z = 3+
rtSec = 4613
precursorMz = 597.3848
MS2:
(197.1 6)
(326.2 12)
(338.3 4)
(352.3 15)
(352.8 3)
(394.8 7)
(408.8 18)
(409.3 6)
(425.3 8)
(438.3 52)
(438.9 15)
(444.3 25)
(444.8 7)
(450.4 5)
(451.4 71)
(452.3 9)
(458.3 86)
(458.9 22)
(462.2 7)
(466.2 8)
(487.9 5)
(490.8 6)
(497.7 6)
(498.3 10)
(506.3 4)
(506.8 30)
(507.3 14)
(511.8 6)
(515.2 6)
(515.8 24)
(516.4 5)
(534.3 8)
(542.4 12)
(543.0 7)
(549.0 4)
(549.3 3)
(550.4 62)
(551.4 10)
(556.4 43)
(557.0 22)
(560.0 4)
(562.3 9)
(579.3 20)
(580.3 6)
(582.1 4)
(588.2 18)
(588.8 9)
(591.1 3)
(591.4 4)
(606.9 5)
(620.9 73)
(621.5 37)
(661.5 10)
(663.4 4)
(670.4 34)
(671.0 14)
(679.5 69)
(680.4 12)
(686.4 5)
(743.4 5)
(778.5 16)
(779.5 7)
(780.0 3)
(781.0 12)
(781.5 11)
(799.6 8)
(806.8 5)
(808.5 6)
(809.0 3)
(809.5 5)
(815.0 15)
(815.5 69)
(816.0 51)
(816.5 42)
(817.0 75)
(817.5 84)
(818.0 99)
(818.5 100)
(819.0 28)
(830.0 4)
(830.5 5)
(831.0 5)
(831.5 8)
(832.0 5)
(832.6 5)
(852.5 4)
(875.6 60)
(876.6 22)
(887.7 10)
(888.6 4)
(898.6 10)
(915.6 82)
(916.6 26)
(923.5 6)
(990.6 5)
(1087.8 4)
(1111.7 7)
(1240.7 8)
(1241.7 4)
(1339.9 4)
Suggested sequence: [+304.2071]-RLELVPVEVK[+304.2071] (prob. 0.99)
Mods: a TMTpro tag on the N-terminus and a TMTpro tag on K10 | Elemental formula: C70[13C]14H146N16[15N]4O21 | Calculated monoisotopic mass: 1789.1323 Da | Mass error: +0.2 ppm | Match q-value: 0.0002 | Neutral mass: 1789.133 Da | Residues whose order the peaks leave open: R1-E3
Assigned peaks: b3++ at 352.3; b4++ at 408.8; y5++ at 438.3; y1 at 451.4; y1 iso1 at 452.3; b5++ at 458.3; y6++ at 487.9; b6-NH3++ or b6-H2O++ at 498.3; b6++ at 506.8; y2 at 550.4; y2 iso1 at 551.4; b7++ or b2-H2O at 556.4; b8++ at 620.9; y3-H2O or b9-H2O++ at 661.5; b9++ at 670.4; y3 at 679.5; y3 iso1 at 680.4; b3-NH3 at 686.4; y4 at 778.5; y4 iso1 at 779.5; b4-NH3 at 799.6; y5 at 875.6; y5 iso1 at 876.6; b5-NH3 at 898.6; b5 at 915.6; b5 iso1 at 916.6; y7 at 1087.8; b7 at 1111.7; b8 at 1240.7; b8 iso1 at 1241.7; b9 at 1339.9

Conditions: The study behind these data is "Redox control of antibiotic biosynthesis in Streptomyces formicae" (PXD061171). Biological source: Streptomyces formicae. Recorded for this sample: material: whole-cell biomass; medium: SFM agar; time: 5 days growth. Proteins were cut into peptides with trypsin. MS2 spectra: CID, acquired on Orbitrap Eclipse. Fragments were measured at unit resolution, so match them within 0.5 m/z.